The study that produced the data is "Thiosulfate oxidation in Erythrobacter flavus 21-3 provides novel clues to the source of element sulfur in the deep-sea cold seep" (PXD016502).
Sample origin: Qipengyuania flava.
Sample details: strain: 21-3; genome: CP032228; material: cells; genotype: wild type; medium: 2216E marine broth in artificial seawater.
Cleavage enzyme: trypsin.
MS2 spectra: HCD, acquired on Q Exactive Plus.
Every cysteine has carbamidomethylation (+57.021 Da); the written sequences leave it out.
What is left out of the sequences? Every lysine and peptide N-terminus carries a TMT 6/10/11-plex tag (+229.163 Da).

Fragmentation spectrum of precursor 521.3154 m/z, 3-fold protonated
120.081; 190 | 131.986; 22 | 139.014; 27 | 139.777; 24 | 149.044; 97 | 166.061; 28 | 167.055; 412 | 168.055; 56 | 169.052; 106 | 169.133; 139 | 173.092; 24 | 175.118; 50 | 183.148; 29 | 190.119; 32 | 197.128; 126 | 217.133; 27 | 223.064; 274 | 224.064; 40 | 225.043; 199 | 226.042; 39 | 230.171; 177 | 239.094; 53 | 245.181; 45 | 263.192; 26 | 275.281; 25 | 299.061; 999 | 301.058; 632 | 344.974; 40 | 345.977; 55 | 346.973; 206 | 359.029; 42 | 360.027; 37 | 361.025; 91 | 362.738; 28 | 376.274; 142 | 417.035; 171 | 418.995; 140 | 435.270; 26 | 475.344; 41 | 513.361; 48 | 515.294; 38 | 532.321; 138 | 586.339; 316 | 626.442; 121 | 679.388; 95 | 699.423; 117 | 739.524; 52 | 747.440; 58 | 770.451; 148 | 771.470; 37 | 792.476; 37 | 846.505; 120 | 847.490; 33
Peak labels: b4 at 586.339, Imm-F at 120.081, cleaved tag at 230.171, b6 at 770.451, y4 at 532.321, b5 at 699.423, y5 at 679.388, y1 at 175.118, y4-NH3 at 515.294, y6 at 792.476, y3 at 435.270
Best candidate: GLADIAIFPFIR (confident)
Elemental formula: C73[13C]4H121N16[15N]O17 | Matched intensity: 21% | Backbone bonds with an ion: 7 of 11 | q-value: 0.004 | Stretches of unproven order: G1-D4, F10-I11